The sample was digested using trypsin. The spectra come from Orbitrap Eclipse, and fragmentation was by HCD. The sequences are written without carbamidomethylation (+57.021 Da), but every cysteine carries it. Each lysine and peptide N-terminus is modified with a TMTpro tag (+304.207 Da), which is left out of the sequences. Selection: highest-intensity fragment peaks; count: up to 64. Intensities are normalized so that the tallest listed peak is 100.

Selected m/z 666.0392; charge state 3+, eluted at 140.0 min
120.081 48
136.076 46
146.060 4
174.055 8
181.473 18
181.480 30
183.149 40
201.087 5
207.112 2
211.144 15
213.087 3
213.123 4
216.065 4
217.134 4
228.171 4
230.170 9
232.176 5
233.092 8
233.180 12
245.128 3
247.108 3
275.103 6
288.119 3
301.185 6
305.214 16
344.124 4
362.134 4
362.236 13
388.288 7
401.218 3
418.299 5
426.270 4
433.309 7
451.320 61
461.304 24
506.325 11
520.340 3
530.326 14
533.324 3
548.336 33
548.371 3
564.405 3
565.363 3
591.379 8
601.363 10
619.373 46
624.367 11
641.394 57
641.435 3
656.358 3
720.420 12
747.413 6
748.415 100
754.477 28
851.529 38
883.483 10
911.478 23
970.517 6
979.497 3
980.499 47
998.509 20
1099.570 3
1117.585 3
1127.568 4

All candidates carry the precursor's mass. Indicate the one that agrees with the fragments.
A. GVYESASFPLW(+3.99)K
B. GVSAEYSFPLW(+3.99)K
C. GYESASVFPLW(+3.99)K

B (GVSAEYSFPLW(+3.99)K).

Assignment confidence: high, 90%
Labelled peaks: imm(F) (120.081), imm(Y) (136.076), internal PL-CO (183.149), internal AE (201.087), internal PL (211.144), internal FP-CO (217.134), internal FP (245.128), internal SAE (288.119), intact tag (305.214), b1 (362.236), internal PLW(+3.99) (401.218), y4^2 (426.270), a2 (433.309), y1 (451.320), b2 (461.304), a3 (520.340), b3-H2O (530.326), b3 (548.336), a4 (591.379), b4-H2O (601.363), b4 (619.373), y2-NH3 (624.367), y2 (641.394), a5 (720.420), b5 (748.415), y3 (754.477), y4 (851.529), a6 (883.483), b6 (911.478), a7 (970.517), b7-H2O (980.499), b7 (998.509), b8-H2O (1127.568)